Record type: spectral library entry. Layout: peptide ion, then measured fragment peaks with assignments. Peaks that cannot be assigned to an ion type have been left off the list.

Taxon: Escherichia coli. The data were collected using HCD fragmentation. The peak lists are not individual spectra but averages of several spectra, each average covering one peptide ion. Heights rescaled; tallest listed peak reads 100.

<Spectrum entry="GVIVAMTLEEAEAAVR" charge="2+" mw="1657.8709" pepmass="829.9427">
<mass>104.053 129.102 157.097 175.119 197.129 215.139 243.134 270.181 274.187 284.197 341.256 345.225 369.250 412.292 416.262 440.287 545.305 616.341 745.383 856.415 874.426 987.510 1070.547 1088.558 1201.587 1219.598 1272.622 1290.635 1389.704</mass>
<h>12.1 27.5 19.4 43.8 8.9 13.3 7.0 96.8 19.1 10.9 8.5 11.4 23.9 10.1 28.6 17.8 17.4 31.5 40.0 7.3 82.2 62.9 6.8 94.6 10.6 85.6 11.6 100.0 32.5</h>
<ion>"M immonium" "a2" "b2" "y1" "internal TL-18" "internal TL" "internal LE" "b3" "y2" "internal IVA" "a4" "y3" "b4" "a5" "y4" "b5" "y5" "y6" "y7" "y8-18" "y8" "y9" "y10-18" "y10" "y11-18" "y11" "y12-18" "y12" "y13"</ion>
</Spectrum>
Estimated confidence: 99%

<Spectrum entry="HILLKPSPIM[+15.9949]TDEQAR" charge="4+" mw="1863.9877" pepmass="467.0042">
<mass>101.071 102.055 110.072 158.093 175.119 183.149 199.072 211.144 217.081 223.156 229.129 242.186 246.156 251.150 346.224 351.737 357.188 364.234 374.213 386.247 395.254 434.773 443.779 477.320 485.246 491.316 500.322 503.257 529.749 618.284 701.322 719.334</mass>
<h>16.3 21.7 100.0 16.7 62.7 30.3 8.6 15.9 9.8 75.1 9.9 9.1 38.9 79.7 33.1 15.7 17.1 38.2 57.0 12.6 41.3 12.1 29.2 35.1 33.8 21.8 60.5 94.0 8.6 36.9 8.5 47.4</h>
<ion>"Q immonium" "E immonium" "H immonium" "y1-17" "y1" "internal PI-28" "internal TD-18" "internal PI" "internal TD" "a2" "y2-17" "internal LK" "y2" "b2" "b3-18" "b6^2+" "y3-17" "b3" "y3" "b7-18^2+" "b7^2+" "b8-18^2+" "b8^2+" "b4" "y4-18" "b9-18^2+" "b9^2+" "y4" "y9-18^2+" "y5" "y6-18" "y6"</ion>
</Spectrum>
Estimated confidence: 99%